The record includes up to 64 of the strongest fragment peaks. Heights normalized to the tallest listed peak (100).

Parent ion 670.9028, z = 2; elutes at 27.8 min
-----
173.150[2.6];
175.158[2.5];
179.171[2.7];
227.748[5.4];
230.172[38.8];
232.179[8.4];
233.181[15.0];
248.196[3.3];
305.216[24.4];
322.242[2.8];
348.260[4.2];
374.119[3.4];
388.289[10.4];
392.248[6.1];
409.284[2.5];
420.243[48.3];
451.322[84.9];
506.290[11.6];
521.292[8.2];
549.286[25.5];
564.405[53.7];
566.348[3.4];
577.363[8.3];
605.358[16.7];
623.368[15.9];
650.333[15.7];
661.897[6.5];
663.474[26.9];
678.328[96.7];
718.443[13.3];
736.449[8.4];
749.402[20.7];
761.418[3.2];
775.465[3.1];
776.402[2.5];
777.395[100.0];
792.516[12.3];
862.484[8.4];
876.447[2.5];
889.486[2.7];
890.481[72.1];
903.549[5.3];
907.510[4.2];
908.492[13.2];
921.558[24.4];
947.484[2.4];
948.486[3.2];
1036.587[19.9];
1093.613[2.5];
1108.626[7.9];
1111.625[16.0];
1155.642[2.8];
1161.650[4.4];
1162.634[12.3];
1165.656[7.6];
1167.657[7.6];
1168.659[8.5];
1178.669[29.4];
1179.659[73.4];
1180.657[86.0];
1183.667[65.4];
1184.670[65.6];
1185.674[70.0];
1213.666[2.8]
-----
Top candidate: (+304.21)-SNVLGDK(+304.21)
How sure: 99%
Other contenders: nothing close
Modified residues: a TMTpro tag on the N-terminus and a TMTpro tag on K7; Intensity explained: 15%; Bonds covered: 6 of 6; Protein's organism: Homo sapiens; Observed mass: 1339.791 Da; Order taken from the database: none
Assigned peaks: 305.216 (intact tag); 392.248 (b1); 451.322 (y1); 506.290 (b2); 566.348 (y2); 577.363 (a3); 605.358 (b3); 623.368 (y3); 661.897 (precursor-H2O²⁺); 718.443 (b4); 736.449 (y4); 775.465 (b5)

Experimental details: Organism of origin: Homo sapiens. Recorded for this sample: material: cells. Proteolysis was carried out with trypsin. These are HCD spectra.